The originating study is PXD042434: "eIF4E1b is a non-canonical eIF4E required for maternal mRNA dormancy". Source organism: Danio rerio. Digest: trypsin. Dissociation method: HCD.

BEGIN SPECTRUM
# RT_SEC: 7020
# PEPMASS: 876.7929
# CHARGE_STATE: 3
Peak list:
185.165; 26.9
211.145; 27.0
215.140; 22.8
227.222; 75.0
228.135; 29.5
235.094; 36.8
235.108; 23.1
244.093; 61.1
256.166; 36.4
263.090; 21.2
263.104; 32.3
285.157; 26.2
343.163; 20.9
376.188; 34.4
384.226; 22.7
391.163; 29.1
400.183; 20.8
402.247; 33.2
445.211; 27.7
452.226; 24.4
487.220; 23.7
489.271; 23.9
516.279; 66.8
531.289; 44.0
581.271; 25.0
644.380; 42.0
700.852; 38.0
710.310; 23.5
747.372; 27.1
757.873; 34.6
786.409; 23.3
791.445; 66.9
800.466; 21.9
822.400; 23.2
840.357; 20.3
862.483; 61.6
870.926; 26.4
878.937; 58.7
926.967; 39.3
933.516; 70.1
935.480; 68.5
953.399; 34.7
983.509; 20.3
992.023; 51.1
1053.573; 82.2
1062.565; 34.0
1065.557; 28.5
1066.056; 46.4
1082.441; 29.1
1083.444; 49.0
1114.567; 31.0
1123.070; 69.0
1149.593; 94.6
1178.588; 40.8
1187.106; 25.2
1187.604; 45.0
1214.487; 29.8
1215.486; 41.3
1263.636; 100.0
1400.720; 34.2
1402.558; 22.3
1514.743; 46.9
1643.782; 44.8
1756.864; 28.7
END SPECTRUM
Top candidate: VGVQDFLLLENHNSEAAFIENLR [fairly confident, 90%]
PTMs: none | Theoretical neutral mass: 2627.3344 Da | Precursor error: +8.6 ppm | Bond coverage: 18 of 22 | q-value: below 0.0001 | Observed mass: 2627.357 Da | Residues whose order the peaks leave open: V1-V3, N21-R23
Peak identities: {"402.247": "y3+", "531.289": "y4+", "644.380": "y5+", "791.445": "y6+", "862.483": "y7+", "933.516": "y8+", "1062.565": "y9+", "1149.593": "y10+", "1263.636": "y11+", "700.852": "y12++", "1514.743": "y13+", "757.873": "y13++", "1643.782": "y14+", "822.400": "y14++", "1756.864": "y15+", "878.937": "y15++", "935.480": "y16++", "992.023": "y17++", "1065.557": "y18++", "1123.070": "y19++", "1187.106": "y20++", "256.166": "b3+", "384.226": "b4+", "926.967": "y16-NH3++", "983.509": "y17-NH3++", "1114.567": "y19-NH3++", "1178.588": "y20-NH3++", "228.135": "VQ internal", "235.108": "DF-CO internal", "244.093": "QD internal", "263.104": "DF internal", "285.157": "GVQ internal", "343.163": "VQD internal", "376.188": "DFL internal", "391.163": "QDF internal", "400.183": "GVQD internal", "489.271": "DFLL internal", "1066.056": "y18++ M+1", "1187.604": "y20++ M+1"}
Apparently also in the isolation window: EGDANPFAEYMWMENEEEYNR (3+, m/z 875.35): y3+ 452.226, y4+ 581.271, y5+ 710.310, y7+ 953.399, y8+ 1082.441